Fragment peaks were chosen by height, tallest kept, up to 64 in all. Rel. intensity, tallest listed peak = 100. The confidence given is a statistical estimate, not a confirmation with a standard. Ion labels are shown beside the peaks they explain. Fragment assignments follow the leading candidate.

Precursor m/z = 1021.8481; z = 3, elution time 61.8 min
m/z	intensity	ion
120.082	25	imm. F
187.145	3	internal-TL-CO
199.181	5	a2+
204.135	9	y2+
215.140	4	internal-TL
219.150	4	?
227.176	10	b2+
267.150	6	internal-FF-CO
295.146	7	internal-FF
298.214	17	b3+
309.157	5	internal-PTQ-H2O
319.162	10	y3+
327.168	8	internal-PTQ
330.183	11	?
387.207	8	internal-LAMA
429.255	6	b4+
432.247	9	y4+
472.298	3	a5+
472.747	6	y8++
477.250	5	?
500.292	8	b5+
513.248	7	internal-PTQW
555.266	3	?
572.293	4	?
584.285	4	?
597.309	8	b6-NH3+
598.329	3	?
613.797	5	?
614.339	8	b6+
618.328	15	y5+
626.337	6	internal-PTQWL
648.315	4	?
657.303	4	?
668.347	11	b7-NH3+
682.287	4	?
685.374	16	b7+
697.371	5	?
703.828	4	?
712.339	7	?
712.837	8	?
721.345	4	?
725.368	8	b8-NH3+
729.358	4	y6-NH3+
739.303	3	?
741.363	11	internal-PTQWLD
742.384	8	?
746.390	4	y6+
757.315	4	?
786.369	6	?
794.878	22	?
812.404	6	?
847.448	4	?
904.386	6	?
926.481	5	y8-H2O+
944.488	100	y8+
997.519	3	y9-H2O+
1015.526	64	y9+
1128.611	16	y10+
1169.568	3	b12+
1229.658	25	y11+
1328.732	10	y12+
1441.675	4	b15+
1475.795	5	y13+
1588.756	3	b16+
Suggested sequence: ILAMANAGPDTNGSQFFVTLAPTQWLDGK (99%)
Mods: none; Chemical formula: C138H211N35O42S; Backbone bonds with an ion: 19 of 28; Source protein: Peptidyl-prolyl cis-trans isomerase-like 1 (PPIL1, Q9Y3C6); Location: 97-125; Measured neutral mass: 3062.522 Da; Residues whose order the peaks leave open: G8-N12, G13-Q15, P22-T23, G28-K29

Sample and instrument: Organism of origin: Homo sapiens. The technique used to fragment the peptides was HCD.